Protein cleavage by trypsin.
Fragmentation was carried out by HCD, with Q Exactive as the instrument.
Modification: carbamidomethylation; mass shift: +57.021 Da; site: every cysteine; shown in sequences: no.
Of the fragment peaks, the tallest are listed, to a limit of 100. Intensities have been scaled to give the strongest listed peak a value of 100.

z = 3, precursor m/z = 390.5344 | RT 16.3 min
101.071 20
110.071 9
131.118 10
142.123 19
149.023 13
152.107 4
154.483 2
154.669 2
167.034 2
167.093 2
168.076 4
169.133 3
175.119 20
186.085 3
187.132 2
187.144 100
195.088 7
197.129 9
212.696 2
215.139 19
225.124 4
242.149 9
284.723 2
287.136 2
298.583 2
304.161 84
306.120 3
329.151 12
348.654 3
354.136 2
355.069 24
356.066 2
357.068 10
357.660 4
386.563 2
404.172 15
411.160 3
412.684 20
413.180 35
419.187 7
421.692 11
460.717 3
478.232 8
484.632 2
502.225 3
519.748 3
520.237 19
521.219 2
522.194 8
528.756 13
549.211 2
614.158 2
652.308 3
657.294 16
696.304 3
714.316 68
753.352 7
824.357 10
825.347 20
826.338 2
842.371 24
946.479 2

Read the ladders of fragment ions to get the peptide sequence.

The precursor ion (m/z 390.5344, charge 3+) has a neutral mass of 1168.581 Da.

y ladder as read from the C-terminus, with water plus a proton (19.018) as the base:
y1 175.119: +156.101 = R
y2 304.161: +129.042 = E
y3 419.187: +115.026 = D
y4 520.237: +101.050 = T
y5 657.294: +137.057 = H
y6 714.316: +57.022 = G
y7 842.371: +128.055 = Q
MH+ exceeds the last y ion by 327.22, corresponding to a gap that this step does not resolve

The steps fix (327.22 Da)QGHTDER, where a mass stands for residues that they leave open.

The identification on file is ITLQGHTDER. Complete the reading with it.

- ITL: calculated 327.216, observed 327.22
Peptide mass: 1168.584 Da (calculated).

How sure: very strong
Marked peaks: 101.071 is immonium Q, 110.071 is immonium H, 167.093 is GH-CO internal, 175.119 is y1, 186.085 is QG internal, 187.144 is a2, 195.088 is GH internal, 197.129 is b2-H2O, 215.139 is b2, 242.149 is LQ internal, 287.136 is y2-NH3, 304.161 is y2, 329.151 is y5 2+, 348.654 is y6-H2O 2+, 357.660 is y6 2+, 411.160 is GHTD internal, 412.684 is y7-H2O 2+, 413.180 is y7-NH3 2+, 419.187 is y3, 421.692 is y7 2+, 478.232 is y8 2+, 502.225 is y4-H2O, 519.748 is y9-H2O 2+, 520.237 is y4, 528.756 is y9 2+, 657.294 is y5, 696.304 is y6-H2O, 714.316 is y6, 824.357 is y7-H2O, 825.347 is y7-NH3, 842.371 is y7